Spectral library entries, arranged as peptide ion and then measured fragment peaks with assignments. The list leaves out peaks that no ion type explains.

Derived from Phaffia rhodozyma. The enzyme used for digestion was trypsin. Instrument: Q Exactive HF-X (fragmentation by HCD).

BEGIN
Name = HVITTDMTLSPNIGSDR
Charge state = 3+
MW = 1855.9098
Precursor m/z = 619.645
m/z, Relative intensity %, ion
110.071, 14, immonium H
157.097, 7, internal SP-CO
175.119, 40, y1
185.092, 6, internal SP
187.144, 10, internal IT-CO
201.123, 8, internal LS
209.139, 17, a2
212.103, 16, internal PN
215.139, 9, internal IT
237.134, 28, b2
332.208, 6, b3-H2O
350.219, 11, b3
379.693, 33, y7 2+
423.209, 8, y8 2+
434.199, 33, y4
441.212, 21, b8-H2O 2+
450.217, 10, b8 2+
547.283, 19, y5
661.325, 20, y6
667.341, 35, b6
758.378, 100, y7
798.381, 25, b7
845.410, 62, y8
881.416, 43, b8-H2O
899.428, 24, b8
958.497, 13, y9
1059.543, 7, y10
END
Match confidence: almost certain

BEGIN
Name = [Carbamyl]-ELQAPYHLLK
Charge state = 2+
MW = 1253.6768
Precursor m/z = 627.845
m/z, Relative intensity %, ion
110.071, 16, immonium H
136.076, 28, immonium Y
145.061, 19, a1
147.113, 17, y1
173.056, 100, b1
242.150, 38, internal LQ
286.139, 31, b2
297.155, 17, internal QAP
398.181, 13, internal PYH
476.767, 16, y8-NH3 2+
510.340, 15, y4
511.266, 17, internal PYHL
624.349, 14, internal PYHLL
770.455, 77, y6
841.492, 58, y7
952.525, 20, y8-NH3
969.551, 13, y8
END
Match confidence: highly likely